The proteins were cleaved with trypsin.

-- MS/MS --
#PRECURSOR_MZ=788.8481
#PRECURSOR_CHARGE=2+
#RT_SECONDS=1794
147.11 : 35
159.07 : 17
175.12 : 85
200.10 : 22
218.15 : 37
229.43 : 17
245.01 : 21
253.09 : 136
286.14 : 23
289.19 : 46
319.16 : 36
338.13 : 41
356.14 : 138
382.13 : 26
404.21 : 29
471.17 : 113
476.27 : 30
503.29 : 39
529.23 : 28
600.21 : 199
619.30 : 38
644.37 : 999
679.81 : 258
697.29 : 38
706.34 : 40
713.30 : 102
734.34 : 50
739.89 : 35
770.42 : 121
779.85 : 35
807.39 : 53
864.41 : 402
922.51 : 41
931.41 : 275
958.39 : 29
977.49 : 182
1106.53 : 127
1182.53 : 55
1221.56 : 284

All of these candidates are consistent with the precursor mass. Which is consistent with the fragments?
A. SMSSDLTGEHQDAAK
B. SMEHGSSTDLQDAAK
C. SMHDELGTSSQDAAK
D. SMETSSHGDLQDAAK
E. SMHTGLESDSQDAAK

SMHDELGTSSQDAAK, candidate C.

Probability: 99%
Peak assignments: 147.11 y(1)+, 159.07 internal GT, 218.15 y(2)+, 253.09 internal HD, 289.19 y(3)+, 338.13 b(3)-H2O+, 356.14 b(3)+, 382.13 internal HDE, 404.21 y(4)+, 471.17 b(4)+, 600.21 b(5)+, 619.30 y(6)+, 679.81 y(13)++, 706.34 y(7)+, 713.30 b(6)+, 779.85 prec-H2O++, 807.39 y(8)+, 864.41 y(9)+, 958.39 b(9)+, 977.49 y(10)+, 1106.53 y(11)+, 1221.56 y(12)+